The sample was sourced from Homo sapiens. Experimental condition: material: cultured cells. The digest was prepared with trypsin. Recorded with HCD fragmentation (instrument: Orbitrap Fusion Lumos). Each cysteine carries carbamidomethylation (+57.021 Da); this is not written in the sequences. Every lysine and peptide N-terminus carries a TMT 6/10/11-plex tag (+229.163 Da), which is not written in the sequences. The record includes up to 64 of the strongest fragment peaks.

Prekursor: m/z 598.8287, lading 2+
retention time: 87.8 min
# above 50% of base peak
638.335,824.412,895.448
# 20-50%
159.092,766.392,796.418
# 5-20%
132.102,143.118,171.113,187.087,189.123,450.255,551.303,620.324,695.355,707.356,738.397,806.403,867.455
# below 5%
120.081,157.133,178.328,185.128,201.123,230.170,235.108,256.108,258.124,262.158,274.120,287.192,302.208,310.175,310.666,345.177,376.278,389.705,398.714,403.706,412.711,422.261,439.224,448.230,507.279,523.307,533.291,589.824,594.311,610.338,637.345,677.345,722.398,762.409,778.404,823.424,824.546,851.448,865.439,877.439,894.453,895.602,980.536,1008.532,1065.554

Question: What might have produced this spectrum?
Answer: GYTSWAIGL, firm

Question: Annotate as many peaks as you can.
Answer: y1 at 132.102, y2 at 189.123, y3 at 302.208, b1 at 287.192, b2 at 450.255, b3 at 551.303, b4 at 638.335, b5 at 824.412, b6 at 895.448, b7 at 1008.532, b8 at 1065.554, y2-H2O at 171.113, b3-H2O at 533.291, b4-H2O at 620.324, b5-H2O at 806.403, b6-H2O at 877.439, a2 at 422.261, a3 at 523.307, a4 at 610.338, a5 at 796.418, a6 at 867.455, a7 at 980.536, p-H2O++ at 589.824, AI-CO internal at 157.133, AI internal at 185.128, SW-H2O internal at 256.108, WA internal at 258.124, SW internal at 274.120, W immonium at 159.092, whole tag at 230.170

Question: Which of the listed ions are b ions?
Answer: b1, b2, b3, b4, b5, b6, b7 and b8.

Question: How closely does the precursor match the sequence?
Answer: Calculated m/z 598.8293 implies an error of -1.0 ppm.

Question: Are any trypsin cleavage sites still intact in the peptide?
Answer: No, none.